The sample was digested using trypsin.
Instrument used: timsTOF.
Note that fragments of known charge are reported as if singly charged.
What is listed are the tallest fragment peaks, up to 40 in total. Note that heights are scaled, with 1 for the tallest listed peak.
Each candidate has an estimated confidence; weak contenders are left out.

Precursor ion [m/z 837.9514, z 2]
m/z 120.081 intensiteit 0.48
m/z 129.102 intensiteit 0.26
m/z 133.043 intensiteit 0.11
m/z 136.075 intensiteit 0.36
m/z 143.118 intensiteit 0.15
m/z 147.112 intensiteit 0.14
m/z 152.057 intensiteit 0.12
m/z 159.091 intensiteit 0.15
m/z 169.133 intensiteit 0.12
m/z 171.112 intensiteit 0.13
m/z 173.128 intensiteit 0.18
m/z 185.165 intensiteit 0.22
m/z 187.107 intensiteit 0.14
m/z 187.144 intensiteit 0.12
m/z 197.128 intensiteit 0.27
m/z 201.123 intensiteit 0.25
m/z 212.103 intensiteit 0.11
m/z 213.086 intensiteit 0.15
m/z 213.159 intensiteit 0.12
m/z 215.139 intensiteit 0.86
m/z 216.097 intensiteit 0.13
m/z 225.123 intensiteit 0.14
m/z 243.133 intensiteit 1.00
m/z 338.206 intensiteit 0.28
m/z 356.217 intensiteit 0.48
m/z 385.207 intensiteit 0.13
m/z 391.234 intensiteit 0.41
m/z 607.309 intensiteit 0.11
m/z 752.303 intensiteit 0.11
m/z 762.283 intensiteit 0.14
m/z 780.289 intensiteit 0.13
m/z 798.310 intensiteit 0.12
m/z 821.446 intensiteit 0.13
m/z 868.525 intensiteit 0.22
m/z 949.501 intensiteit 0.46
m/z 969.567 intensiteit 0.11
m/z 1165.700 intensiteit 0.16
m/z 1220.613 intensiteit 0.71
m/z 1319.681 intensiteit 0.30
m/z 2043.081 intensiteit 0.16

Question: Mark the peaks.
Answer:
243.13 → b2
215.14 → a2
1220.61 → y12
120.08 → Imm-F
356.22 → b3
949.50 → y9
391.23 → y3
1319.68 → y13
338.21 → b3-H2O
129.10 → y1-H2O
185.17 → internal LV-CO
213.09 → internal DP
147.11 → y1
225.12 → b2-H2O
385.21 → internal LVGD
821.45 → y7
213.16 → internal LV
607.31 → y5

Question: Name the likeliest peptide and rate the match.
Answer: EILVGDVGATITDPFK
Chance of being right: 99%

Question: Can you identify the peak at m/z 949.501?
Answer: Peak m/z 949.501 -> y9: the last 9 residues (GATITDPFK), charge 1+.

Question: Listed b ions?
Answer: b2 and b3.

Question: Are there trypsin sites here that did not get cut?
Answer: Missed cleavages: none.